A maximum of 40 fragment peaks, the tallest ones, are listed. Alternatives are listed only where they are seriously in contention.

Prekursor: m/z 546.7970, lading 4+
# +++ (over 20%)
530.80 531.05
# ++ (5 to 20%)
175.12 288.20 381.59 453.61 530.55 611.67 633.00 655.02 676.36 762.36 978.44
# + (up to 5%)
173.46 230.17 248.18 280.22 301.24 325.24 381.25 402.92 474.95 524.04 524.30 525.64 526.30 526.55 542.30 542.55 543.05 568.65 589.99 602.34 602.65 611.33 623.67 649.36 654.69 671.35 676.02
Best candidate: [+229.1629]-K[+229.1629]M[+15.9949]K[+229.1629]DTDSEEEIR
Match probability: 0.90
Other possibilities: none close
Formula: C83[13C]12H161N20[15N]3O32S | Calculated mass: 2183.1712 Da | Error: -5.6 ppm | Explained intensity: 71% | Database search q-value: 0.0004 | Protein match: Calmodulin-1 (CALM1, P0DP23) | Protein's organism: Homo sapiens
Assignments: 530.80 -> p-CH4SO++++, 531.05 -> p-CH4SO++++ isotope, 288.20 -> y(2), 633.00 -> b(10)+++, 762.36 -> y(6), 978.44 -> y(8), 175.12 -> y(1), 474.95 -> b(6)+++, 402.92 -> b(4)+++, 589.99 -> b(9)+++, 542.30 -> p-H2O++++, 230.17 -> cleaved tag, 542.55 -> p-NH3++++

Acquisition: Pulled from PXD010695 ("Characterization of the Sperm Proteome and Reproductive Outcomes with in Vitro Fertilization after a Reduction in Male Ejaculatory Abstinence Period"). Sample: Homo sapiens. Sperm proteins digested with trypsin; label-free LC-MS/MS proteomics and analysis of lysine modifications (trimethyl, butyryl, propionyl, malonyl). The sample: material: sperm from semen; clinical group: normal. Proteins were digested with trypsin. Instrument and fragmentation method: Orbitrap Fusion, HCD.